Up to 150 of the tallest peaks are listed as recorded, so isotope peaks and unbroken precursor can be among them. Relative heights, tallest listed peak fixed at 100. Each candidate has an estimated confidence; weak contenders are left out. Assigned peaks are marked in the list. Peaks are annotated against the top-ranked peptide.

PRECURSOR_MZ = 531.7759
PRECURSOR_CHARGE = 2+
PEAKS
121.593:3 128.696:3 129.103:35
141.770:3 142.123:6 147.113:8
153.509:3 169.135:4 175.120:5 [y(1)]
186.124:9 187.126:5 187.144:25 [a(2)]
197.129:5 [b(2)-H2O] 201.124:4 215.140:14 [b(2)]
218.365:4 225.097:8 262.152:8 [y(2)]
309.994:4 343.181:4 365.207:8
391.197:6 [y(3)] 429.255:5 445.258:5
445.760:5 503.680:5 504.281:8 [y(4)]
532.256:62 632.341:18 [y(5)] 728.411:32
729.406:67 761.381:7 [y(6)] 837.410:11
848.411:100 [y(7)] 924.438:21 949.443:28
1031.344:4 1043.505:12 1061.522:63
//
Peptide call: LTSEQIESR, probability 0.99
Molecular formula: C43H75N13O18; Theoretical neutral mass: 1061.5353 Da; Error: +1.8 ppm; Explained intensity: 31%; Neutral mass: 1061.537 Da; Order taken from the database: L1-T2

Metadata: Species listed for the study: Spodoptera frugiperda and Trichoplusia ni. Conditions of this sample: strain: High Five; material: cells; extract: tryptic peptides, high pH reversed-phase prefractionated; method: MaxQuant Andromeda peak list, HCD FTMS. The enzyme used for digestion was trypsin. Multiply charged fragments may be listed at their singly charged m/z, since the data were charge-deconvoluted.